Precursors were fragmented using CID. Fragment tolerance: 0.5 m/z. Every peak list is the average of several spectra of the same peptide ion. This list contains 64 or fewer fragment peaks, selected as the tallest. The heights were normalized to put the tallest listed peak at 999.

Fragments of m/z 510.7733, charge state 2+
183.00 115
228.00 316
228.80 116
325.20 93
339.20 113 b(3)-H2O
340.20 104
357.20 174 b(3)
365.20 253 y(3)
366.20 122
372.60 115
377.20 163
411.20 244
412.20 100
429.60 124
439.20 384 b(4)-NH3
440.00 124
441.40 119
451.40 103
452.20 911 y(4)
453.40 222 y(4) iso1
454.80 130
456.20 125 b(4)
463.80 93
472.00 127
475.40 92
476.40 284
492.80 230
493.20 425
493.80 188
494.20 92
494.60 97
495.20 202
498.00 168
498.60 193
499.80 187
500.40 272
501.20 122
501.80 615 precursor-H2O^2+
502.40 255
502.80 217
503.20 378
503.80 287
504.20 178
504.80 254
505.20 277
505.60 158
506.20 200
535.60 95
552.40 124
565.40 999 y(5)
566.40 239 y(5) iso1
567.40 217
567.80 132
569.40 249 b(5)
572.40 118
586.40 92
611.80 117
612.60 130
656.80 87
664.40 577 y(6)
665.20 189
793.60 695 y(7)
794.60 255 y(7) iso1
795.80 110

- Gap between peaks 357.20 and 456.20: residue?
  The difference is 99.00, which corresponds to valine (V), residue mass 99.07.

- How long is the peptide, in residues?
  Length: 9 residues.

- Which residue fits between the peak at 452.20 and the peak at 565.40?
  The observed gap, 113.20, agrees with the residue mass of leucine or isoleucine (L/I), 113.08.

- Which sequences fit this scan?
  LNEVLSSMK
Confidence: 0.99

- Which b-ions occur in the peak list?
  b3, b4 and b5.

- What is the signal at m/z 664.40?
  m/z 664.40: y(6), the last 6 residues (VLSSMK), charge 1+.

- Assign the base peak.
  The annotation at m/z 565.40 is y(5), which stands for the last 5 residues (LSSMK), charge 1+.

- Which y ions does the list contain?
  y3, y4, y5, y6 and y7.